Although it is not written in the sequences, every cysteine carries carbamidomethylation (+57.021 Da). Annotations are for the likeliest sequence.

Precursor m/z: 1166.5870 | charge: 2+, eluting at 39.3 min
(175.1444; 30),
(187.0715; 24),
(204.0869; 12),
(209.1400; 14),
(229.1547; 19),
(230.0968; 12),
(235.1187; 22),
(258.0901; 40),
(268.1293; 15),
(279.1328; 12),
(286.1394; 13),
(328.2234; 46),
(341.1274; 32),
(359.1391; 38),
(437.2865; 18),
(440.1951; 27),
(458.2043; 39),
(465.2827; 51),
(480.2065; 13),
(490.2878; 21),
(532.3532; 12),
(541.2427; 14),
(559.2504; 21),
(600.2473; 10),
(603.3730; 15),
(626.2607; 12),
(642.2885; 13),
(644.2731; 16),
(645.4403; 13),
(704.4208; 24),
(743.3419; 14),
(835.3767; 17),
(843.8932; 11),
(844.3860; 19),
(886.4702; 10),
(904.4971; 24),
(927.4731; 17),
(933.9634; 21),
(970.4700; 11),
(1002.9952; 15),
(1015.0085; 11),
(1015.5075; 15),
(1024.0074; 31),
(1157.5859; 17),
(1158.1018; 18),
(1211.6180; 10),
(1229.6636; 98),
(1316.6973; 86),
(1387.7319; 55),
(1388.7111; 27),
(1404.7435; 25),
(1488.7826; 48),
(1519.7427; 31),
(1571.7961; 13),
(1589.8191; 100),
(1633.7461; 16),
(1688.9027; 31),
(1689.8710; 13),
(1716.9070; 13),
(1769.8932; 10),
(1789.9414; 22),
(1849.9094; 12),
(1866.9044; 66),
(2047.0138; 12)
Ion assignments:
- 490.2878: y4
- 603.3730: y5
- 704.4208: y6
- 904.4971: y8
- 1229.6636: y11
- 1316.6973: y12
- 1387.7319: y13
- 1488.7826: y14
- 1589.8191: y15
- 1688.9027: y16
- 1789.9414: y17
- 2047.0138: y19
- 1024.0074: y19^2+
- 187.0715: b2
- 286.1394: b3
- 644.2731: b6
- 743.3419: b7
- 844.3860: b8
- 886.4702: y17-H2O^2+
- 1015.0085: y19-H2O^2+
- 1015.5075: y19-NH3^2+
- 268.1293: b3-H2O
- 626.2607: b6-H2O
- 1157.5859: precursor-H2O^2+
- 230.0968: internal-PC-CO
- 258.0901: internal-PC
- 341.1274: internal-PCT-H2O
- 359.1391: internal-PCT
- 458.2043: internal-VPCT
Hits:
1. GEVPCTVTTASPLDEATLTELK (99%)
Modifications: only the fixed ones
Molecular formula: C99H166N24O38S
Calculated monoisotopic mass: 2331.1516 Da
Precursor mass error: +3.4 ppm
Matched intensity: 56%
Stretches of unproven order: G1-E2, P4-C5, P12-D14, E15-A16, T19-K22

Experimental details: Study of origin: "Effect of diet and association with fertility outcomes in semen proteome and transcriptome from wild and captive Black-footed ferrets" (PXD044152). The sample was sourced from Mustela nigripes. Recorded for this sample: material: semen (pooled by diet group); method: C18 nanoLC 60 min, Orbitrap Exploris 480, data-dependent acquisition. The digesting enzyme was trypsin.